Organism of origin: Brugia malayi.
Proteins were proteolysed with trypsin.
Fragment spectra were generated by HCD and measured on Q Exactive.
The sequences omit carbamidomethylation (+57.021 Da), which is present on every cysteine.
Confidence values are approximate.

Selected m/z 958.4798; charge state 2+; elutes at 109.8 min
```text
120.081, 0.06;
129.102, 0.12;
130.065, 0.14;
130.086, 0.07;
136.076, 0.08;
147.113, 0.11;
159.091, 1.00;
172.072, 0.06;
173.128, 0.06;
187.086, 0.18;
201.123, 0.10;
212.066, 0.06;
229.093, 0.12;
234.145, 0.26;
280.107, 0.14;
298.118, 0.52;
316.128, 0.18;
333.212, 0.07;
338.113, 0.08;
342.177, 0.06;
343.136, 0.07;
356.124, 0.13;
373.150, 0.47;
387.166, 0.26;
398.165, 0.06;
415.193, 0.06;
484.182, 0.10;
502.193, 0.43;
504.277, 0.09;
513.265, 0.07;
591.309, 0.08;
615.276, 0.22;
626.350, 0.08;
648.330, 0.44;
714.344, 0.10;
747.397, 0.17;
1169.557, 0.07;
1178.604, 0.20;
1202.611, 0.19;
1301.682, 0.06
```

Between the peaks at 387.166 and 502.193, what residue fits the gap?
The two peaks differ by 115.027; this matches aspartate (D), residue mass 115.027.

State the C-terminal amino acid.
Residue: lysine (K).

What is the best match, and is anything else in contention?
(+42.01)-SWADLVNNNLVGSGNVSK, probability 0.99

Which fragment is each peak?
y1+ = 147.113 | y2+ = 234.145 | y3+ = 333.212 | y5+ = 504.277 | y6+ = 591.309 | y7+ = 648.330 | y8+ = 747.397 | y12+ = 1202.611 | y13+ = 1301.682 | b2+ = 316.128 | b3+ = 387.166 | b4+ = 502.193 | b5+ = 615.276 | b6+ = 714.344 | b10+ = 1169.557 | y1-H2O+ = 129.102 | y1-NH3+ = 130.086 | b2-H2O+ = 298.118 | b4-H2O+ = 484.182 | internal GN = 172.072 | internal NN = 229.093 | internal NNL = 342.177 | internal NNN = 343.136 | internal WAD = 373.150 | imm W = 159.091

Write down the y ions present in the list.
y1, y2, y3, y5, y6, y7, y8, y12 and y13.

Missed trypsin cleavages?
None were missed.

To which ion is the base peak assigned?
mz=159.091; ion=imm W; description=the immonium ion of tryptophan

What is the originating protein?
Profilin (A0A5S6PF87), residues 2 to 19; the same sequence is also encoded elsewhere (other genes: 1).